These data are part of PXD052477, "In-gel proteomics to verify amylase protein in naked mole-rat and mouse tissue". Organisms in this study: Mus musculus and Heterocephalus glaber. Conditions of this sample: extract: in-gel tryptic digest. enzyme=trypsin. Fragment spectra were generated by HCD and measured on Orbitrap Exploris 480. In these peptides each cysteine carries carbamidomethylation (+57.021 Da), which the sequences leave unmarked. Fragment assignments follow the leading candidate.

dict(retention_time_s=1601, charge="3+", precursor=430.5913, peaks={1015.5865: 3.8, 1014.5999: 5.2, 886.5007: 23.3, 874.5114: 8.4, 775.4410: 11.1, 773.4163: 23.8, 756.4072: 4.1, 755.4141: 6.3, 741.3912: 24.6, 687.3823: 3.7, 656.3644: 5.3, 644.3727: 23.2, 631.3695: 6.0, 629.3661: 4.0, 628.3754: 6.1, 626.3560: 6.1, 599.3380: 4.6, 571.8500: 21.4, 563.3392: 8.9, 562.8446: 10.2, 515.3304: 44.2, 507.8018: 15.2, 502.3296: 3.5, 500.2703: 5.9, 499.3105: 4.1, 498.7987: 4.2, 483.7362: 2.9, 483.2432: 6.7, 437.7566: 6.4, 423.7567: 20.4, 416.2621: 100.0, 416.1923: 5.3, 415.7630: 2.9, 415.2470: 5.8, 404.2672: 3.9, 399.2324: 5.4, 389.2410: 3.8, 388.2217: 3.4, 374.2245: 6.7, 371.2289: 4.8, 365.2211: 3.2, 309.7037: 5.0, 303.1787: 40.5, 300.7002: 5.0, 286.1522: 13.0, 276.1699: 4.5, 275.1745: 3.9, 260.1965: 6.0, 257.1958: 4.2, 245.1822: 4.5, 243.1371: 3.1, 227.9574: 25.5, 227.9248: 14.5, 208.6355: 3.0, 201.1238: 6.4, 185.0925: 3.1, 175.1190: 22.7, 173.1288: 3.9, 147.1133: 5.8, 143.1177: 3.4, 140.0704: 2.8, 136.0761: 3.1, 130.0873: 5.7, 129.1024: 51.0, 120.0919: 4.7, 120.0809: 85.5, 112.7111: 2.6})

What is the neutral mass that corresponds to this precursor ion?
Evaluating 3 × (m/z − 1.00728) gives 1288.752 Da.

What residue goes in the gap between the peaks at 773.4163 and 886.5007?
Difference 113.0844, in line with leucine or isoleucine (L/I) (residue mass 113.0841).

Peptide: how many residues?
The peptide has 10 residues.

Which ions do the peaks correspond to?
mz,ion
120.0809,imm. F
175.1190,y1
208.6355,y3^2+
257.1958,KK internal
276.1699,b2
286.1522,y2-NH3
303.1787,y2
371.2289,KIE internal
388.2217,b6^2+
399.2324,y3-NH3
404.2672,b3
416.2621,y3
437.7566,b7^2+
498.7987,y8-H2O^2+
500.2703,KIEE internal
507.8018,y8^2+
515.3304,y4
562.8446,y9-H2O^2+
563.3392,y9-NH3^2+
571.8500,y9^2+
629.3661,b5-NH3
644.3727,y5
755.4141,y6-H2O
773.4163,y6
775.4410,b6
874.5114,b7
886.5007,y7
1014.5999,y8

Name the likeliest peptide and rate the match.
FKKIEEVIQR
ID confidence: 0.99
Could also be: -

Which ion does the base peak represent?
The ion y3 gives the peak at m/z 416.2621; it corresponds to the last 3 residues (IQR), charge 1+.